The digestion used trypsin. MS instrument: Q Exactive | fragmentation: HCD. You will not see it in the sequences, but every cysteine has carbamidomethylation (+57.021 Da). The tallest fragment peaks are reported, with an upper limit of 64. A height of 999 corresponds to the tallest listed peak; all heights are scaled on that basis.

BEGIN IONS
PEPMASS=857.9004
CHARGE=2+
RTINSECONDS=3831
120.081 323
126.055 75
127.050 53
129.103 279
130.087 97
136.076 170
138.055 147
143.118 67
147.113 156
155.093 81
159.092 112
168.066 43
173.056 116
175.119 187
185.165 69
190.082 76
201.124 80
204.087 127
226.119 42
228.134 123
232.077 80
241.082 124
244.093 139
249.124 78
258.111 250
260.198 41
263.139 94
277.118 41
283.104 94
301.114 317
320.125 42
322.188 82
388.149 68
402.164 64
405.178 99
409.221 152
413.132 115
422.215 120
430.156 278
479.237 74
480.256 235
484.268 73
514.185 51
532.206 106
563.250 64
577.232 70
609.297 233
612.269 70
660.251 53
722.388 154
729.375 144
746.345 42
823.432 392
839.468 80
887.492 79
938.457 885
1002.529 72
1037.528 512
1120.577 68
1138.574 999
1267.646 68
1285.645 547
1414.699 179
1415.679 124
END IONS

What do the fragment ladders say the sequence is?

Converting the precursor at m/z 857.9004 (2+) to neutral mass gives 1713.786 Da.

y series, read from the C-terminus, beginning at water plus a proton (19.018):
y1 175.119: +156.101 = R
y2 322.188: +147.069 = F
y3 409.221: +87.033 = S
y4 480.256: +71.035 = A
y5 609.297: +129.041 = E
y6 722.388: +113.091 = L/I
y7 823.432: +101.044 = T
y8 938.457: +115.025 = D
y9 1037.528: +99.071 = V
y10 1138.574: +101.046 = T
y11 1285.645: +147.071 = F
y12 1414.699: +129.054 = E
Difference between MH+ and the last y ion: 300.09 = a gap of unknown composition

b ions in order from the N-terminus, measured from a proton (1.007):
b2 173.056: +172.049 = maybe D + G; order not shown
b3 301.114: +128.058 = Q
b4 430.156: +129.042 = E
b5 577.232: +147.076 = F

So far the sequence reads [172.049]QEFTVDTLEASFR, with masses in place of the unread parts. Leu and Ile weigh the same, so both are written L.

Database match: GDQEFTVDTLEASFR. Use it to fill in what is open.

172.049 Da is GD, whose residues add up to 172.048.
Its calculated mass is 1713.785 Da, and the precursor gives 1713.786.

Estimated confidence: secure
Labelled peaks:
- 175.119: y1
- 322.188: y2
- 409.221: y3
- 480.256: y4
- 609.297: y5
- 722.388: y6
- 823.432: y7
- 938.457: y8
- 1037.528: y9
- 1138.574: y10
- 1285.645: y11
- 1414.699: y12
- 173.056: b2
- 301.114: b3
- 430.156: b4
- 577.232: b5
- 1120.577: y10-H2O
- 1267.646: y11-H2O
- 283.104: b3-H2O
- 413.132: b4-NH3
- 402.164: a4
- 201.124: int(TV)
- 244.093: int(DQ)
- 249.124: int(FT)
- 277.118: int(EF)
- 405.178: int(QEF)
- 120.081: immonium F